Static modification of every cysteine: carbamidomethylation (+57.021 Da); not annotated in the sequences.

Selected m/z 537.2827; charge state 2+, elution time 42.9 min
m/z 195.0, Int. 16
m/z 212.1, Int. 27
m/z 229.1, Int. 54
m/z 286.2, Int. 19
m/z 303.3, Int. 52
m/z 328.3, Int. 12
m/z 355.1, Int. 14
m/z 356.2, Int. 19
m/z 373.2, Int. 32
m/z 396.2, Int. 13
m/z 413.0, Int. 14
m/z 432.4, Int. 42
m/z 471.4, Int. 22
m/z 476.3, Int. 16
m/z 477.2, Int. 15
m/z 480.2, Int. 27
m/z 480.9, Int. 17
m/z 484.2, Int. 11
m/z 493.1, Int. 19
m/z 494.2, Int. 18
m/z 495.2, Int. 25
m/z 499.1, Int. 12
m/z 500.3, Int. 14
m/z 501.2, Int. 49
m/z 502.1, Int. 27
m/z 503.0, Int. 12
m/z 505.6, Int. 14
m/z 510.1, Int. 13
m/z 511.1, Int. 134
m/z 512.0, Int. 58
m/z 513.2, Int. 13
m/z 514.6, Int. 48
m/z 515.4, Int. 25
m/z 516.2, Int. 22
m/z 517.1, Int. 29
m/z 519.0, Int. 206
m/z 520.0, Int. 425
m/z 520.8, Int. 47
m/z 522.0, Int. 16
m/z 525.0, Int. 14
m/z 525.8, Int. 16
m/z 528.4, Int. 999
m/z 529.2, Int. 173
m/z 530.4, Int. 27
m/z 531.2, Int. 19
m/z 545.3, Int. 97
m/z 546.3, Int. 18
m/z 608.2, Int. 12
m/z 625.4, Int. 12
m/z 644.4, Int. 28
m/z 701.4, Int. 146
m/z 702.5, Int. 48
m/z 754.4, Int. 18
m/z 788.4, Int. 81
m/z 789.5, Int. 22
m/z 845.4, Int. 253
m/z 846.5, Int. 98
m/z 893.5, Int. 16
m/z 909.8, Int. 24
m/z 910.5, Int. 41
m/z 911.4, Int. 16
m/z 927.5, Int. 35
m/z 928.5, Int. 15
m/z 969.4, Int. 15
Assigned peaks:
212.1: b2-17
229.1: b2
303.3: y3
373.2: b4
432.4: y4
480.2: y10^2+
501.2: a6
528.4: precursor-18^2+
545.3: y5
546.3: y5 M+1
644.4: y6
701.4: y7
702.5: y7 M+1
788.4: y8
789.5: y8 M+1
845.4: y9
846.5: y9 M+1
910.5: b10-17
911.4: b10-17 M+1
927.5: b10
928.5: b10 M+1
Best match: NNGSGVLEGVK
Certainty: 99%
Modifications: none | Theoretical neutral mass: 1072.5513 Da | Explained intensity: 56% | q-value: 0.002 | Neutral mass: 1072.551 Da | Order not fixed by the main ion series: G9-V10

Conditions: The biological material was derived from Borreliella burgdorferi. Conditions of this sample: run type: fraction series; strain: B31-5A4; material: cell lysate; medium: BSK-II medium; extract: glycerol gradient 10-40% fraction; fraction: fraction 4. Proteolysis was carried out with trypsin. The spectra come from LTQ Orbitrap Velos, and fragmentation was by CID. The fragment scans are low resolution (about ±0.5 m/z).